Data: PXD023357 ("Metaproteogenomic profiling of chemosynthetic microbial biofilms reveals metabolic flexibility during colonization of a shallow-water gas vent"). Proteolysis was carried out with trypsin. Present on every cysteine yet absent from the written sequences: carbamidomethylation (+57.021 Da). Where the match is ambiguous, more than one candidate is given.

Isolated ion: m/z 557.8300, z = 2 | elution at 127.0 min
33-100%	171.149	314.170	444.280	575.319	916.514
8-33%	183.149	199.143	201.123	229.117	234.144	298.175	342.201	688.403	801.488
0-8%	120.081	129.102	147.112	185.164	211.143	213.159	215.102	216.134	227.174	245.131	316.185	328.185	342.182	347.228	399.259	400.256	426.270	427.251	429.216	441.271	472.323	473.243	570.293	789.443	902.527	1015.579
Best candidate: VVDLIMPISK
Probability correct: 0.99
Modifications: none; Theoretical neutral mass: 1113.6468 Da; Precursor mass error: -1.2 ppm; Explained intensity: 96%; Cleavages seen: 9 of 9; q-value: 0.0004; Observed mass: 1113.645 Da
Annotated peaks: 147.112 (y1 +K), 234.144 (y2 +S), 347.228 (y3 +I), 444.280 (y4 +P), 575.319 (y5 +M), 688.403 (y6 +I), 801.488 (y7 +L), 916.514 (y8 +D), 1015.579 (y9 +V), 199.143 (b2 +VV), 314.170 (b3 +D), 427.251 (b4 +L), 129.102 (y1-H2O), 216.134 (y2-H2O), 426.270 (y4-H2O), 171.149 (a2), 399.259 (a4), 183.149 (int. PI-CO), 201.123 (int. IS), 211.143 (int. PI), 215.102 (int. VD), 227.174 (int. LI), 229.117 (int. DL), 245.131 (int. IM), 298.175 (int. PIS), 328.185 (int. VDL), 342.182 (int. IMP), 342.201 (int. DLI), 429.216 (int. MPIS), 441.271 (int. VDLI), 473.243 (int. DLIM)